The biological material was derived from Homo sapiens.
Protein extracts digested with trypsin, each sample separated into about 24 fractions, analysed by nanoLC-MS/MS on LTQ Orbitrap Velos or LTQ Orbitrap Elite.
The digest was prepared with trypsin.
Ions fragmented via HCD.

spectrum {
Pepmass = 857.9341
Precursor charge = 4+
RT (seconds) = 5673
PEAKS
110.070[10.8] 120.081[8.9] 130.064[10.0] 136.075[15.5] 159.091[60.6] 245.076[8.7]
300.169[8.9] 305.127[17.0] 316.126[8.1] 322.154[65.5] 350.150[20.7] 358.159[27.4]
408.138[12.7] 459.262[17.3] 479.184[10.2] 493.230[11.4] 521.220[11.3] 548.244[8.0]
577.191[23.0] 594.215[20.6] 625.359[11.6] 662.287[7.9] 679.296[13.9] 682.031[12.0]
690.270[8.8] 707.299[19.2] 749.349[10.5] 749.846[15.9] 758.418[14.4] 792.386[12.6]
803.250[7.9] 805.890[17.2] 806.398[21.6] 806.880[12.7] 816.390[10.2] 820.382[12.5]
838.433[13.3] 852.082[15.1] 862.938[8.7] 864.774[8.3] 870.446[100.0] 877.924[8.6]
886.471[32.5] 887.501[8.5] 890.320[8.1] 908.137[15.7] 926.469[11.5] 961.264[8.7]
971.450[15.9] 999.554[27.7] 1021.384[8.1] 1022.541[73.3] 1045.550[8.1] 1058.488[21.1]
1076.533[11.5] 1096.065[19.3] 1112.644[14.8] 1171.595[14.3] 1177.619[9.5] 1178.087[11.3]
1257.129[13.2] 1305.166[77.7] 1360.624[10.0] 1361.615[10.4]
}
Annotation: 459.262 (y4); 758.418 (y7); 886.471 (y8); 999.554 (y9); 1112.644 (y10); 625.359 (y11^2+); 1022.541 (y18^2+); 682.031 (y18^3+); 1096.065 (y19^2+); 1177.619 (y20^2+); 1305.166 (y23^2+); 870.446 (y23^3+); 908.137 (y24^3+); 350.150 (b2); 479.184 (b3); 594.215 (b4); 707.299 (b5); 820.382 (b6); 322.154 (a2); 792.386 (a6); 245.076 (internal ED); 358.159 (internal EDL); 408.138 (internal YED); 521.220 (internal YEDL); 110.070 (imm(H)); 120.081 (imm(F)); 136.075 (imm(Y)); 159.091 (imm(W))
Call: WYEDLIPSAYFPHSQTMIHLLQALDVANR (prob. 99%)
Modifications: none; Formula: C158H234N40O44S; Monoisotopic mass: 3427.7023 Da; Precursor error: +1.4 ppm; Share of listed intensity explained: 63%; Backbone bonds with an ion: 14 of 28; Protein: Small ribosomal subunit protein mS39 (PTCD3, Q96EY7); Protein positions: 477-505; Protein's organism: Homo sapiens; Measured neutral mass: 3427.707 Da; Order not fixed by the main ion series: W1-Y2, P7-A9, P12-I18, A23-D25, V26-R29